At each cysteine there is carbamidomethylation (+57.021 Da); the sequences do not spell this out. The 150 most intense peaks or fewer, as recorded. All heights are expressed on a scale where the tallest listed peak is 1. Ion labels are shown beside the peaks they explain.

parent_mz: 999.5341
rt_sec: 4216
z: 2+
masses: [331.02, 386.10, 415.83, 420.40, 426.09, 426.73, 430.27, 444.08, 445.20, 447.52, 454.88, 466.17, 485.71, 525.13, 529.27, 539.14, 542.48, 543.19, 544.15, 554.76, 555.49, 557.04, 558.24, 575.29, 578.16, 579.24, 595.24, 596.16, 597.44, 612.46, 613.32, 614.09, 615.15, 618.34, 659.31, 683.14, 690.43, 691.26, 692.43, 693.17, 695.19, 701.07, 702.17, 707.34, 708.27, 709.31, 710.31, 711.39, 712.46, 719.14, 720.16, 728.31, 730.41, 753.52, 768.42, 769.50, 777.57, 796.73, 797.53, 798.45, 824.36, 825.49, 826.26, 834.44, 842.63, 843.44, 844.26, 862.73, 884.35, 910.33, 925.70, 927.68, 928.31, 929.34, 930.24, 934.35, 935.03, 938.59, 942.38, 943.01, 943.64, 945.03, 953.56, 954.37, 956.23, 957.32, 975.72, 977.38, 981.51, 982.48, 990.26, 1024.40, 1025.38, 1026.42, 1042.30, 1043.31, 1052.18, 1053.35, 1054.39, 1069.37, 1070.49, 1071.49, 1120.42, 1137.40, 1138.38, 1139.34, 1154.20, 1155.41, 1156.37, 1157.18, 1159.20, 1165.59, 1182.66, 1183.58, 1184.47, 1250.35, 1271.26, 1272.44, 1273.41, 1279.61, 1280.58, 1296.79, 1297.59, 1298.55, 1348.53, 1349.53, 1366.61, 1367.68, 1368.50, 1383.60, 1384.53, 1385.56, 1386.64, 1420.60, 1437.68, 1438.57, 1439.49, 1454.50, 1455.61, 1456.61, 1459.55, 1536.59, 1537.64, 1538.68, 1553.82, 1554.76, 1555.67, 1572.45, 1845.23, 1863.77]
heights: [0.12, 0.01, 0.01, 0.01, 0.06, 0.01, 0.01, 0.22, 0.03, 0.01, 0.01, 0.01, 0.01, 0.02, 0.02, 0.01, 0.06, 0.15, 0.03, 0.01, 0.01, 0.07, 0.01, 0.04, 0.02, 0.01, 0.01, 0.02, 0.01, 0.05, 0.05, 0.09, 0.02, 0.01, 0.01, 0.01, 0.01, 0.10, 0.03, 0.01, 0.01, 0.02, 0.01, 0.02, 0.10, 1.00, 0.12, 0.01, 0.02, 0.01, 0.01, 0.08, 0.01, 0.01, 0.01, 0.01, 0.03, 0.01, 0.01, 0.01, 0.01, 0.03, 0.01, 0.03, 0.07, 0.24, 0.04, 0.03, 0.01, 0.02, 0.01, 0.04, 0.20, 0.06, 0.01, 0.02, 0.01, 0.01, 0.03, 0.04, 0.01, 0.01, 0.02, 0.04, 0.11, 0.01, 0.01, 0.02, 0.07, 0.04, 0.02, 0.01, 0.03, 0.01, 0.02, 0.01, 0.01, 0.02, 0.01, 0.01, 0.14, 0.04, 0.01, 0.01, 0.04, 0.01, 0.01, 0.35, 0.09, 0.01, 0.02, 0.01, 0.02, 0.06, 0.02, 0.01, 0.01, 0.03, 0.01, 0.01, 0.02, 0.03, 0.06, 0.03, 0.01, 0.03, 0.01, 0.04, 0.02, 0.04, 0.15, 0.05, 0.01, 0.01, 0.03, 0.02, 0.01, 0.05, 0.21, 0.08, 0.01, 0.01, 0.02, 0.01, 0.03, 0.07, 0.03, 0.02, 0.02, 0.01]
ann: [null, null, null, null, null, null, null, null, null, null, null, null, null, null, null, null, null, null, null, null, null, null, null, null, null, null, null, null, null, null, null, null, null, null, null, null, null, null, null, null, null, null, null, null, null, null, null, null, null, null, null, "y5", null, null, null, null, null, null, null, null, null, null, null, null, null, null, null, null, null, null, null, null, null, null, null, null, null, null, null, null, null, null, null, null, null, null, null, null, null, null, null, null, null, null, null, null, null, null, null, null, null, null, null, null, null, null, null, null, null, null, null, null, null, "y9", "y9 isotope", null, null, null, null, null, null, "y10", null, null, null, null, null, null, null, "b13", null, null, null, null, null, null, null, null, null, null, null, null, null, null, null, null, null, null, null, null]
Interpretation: MQQVGASLQPETLR[Label:13C(6)]NWK[Label:13C(6)]
Confidence: 0.20
Other contenders: QRQQALSAAGTQGPANSRR as its M+1 isotope (confidence 0.15)
The evidence is split between these peptides.
Measured neutral mass: 1997.054 Da

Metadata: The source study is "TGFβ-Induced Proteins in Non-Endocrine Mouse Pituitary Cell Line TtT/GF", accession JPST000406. Material from Mus musculus was analysed. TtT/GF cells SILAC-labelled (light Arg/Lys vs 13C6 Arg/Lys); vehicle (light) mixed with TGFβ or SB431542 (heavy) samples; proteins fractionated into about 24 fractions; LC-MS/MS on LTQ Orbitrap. The sample: strain: TtT/GF; material: cultured cells; silac mix: vehicle (light) and SB431542 TGFβ receptor I inhibitor (heavy); fraction: fraction 6. Peptides were generated by digestion with trypsin. Which instrument? LTQ Orbitrap. Fragments were measured at unit resolution, so match them within 0.5 m/z.